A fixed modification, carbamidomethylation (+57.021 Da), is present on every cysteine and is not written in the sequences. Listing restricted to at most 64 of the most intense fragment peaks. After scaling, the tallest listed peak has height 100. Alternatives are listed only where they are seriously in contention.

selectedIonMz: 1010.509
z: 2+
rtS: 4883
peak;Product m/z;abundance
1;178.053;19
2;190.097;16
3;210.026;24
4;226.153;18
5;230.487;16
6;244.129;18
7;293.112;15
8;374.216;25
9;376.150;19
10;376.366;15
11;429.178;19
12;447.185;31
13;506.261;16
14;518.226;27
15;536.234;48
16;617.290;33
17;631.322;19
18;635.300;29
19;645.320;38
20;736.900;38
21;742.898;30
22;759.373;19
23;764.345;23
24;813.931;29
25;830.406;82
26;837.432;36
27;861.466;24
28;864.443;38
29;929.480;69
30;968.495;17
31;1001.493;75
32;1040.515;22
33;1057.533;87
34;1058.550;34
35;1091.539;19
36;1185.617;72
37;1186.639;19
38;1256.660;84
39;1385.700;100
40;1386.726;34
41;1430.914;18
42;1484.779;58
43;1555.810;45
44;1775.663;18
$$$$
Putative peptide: EYTAAVEAKQVAQQEAQR - 99%
Chemical formula: C85H138N26O31
Calculated monoisotopic mass: 2019.0021 Da
Explained intensity: 73%
Backbone bonds with an ion: 13 of 17
Taxon: Homo sapiens
Neutral mass: 2019.003 Da
Peak assignments:
| m/z | ion |
|---|---|
| 244.13 | internal-TAA |
| 293.11 | b2 |
| 374.22 | y3 |
| 376.15 | b3-H2O |
| 447.19 | b4-H2O |
| 518.23 | b5-H2O |
| 536.23 | b5 |
| 617.29 | b6-H2O |
| 631.32 | y5 |
| 635.30 | b6 |
| 742.90 | y13(2+) |
| 759.37 | y6 |
| 764.35 | b7 |
| 813.93 | y15(2+) |
| 830.41 | y7 |
| 864.44 | y16(2+) |
| 929.48 | y8 |
| 1001.49 | p-H2O(2+) |
| 1040.52 | y9-NH3 |
| 1057.53 | y9 |
| 1091.54 | b10 |
| 1185.62 | y10 |
| 1256.66 | y11 |
| 1385.70 | y12 |
| 1484.78 | y13 |
| 1555.81 | y14 |

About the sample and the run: The study's record names Homo sapiens and Mus musculus. The protease used was trypsin. MS used: Q Exactive.